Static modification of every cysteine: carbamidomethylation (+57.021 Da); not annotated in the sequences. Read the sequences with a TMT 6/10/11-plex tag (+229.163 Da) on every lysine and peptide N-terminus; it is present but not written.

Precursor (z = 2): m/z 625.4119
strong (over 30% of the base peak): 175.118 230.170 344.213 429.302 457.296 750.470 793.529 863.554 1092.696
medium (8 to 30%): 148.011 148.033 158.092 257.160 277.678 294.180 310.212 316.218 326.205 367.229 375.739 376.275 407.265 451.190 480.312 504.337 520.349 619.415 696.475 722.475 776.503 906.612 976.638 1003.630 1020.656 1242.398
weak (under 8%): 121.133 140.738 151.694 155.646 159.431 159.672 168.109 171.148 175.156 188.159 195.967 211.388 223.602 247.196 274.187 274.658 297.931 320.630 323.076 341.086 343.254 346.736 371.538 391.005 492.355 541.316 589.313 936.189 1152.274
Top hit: NLPPVLLVR (secure, 99%)
Modifications: only the fixed ones
Theoretical neutral mass: 1248.8121 Da
Mass error: -2.3 ppm
Matched intensity: 58%
Cleavages seen: 7 of 8
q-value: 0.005
From protein: Solute carrier family 12 member 1 (Slc12a1, P55014)
Order not shown by the fragments: P4-V5
Fragment matches:
158.092	y1-NH3
175.118	y1
230.170	intact tag
257.160	y2-NH3
274.187	y2
294.180	int. PPV
310.212	int. PVL
316.218	a1
344.213	b1
407.265	int. LPPV
429.302	a2
457.296	b2
520.349	int. PPVLL
619.415	int. PPVLLV
696.475	y6
722.475	a5
750.470	b5
776.503	y7-NH3
793.529	y7
863.554	b6
906.612	y8
976.638	b7

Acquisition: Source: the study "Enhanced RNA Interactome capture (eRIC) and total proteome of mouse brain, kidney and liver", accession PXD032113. The sample was sourced from Mus musculus. Ex vivo enhanced RNA interactome capture (eRIC) was used to define the RNA-bound proteomes of mouse brain, kidney and liver, comparing UV-crosslinked organ cryosections with non-crosslinked controls and with the total proteome input. Experimental condition: strain: C57BL/6J; genotype: wild type. Digestion was done with trypsin. The instrument in this experiment was Orbitrap Fusion Lumos.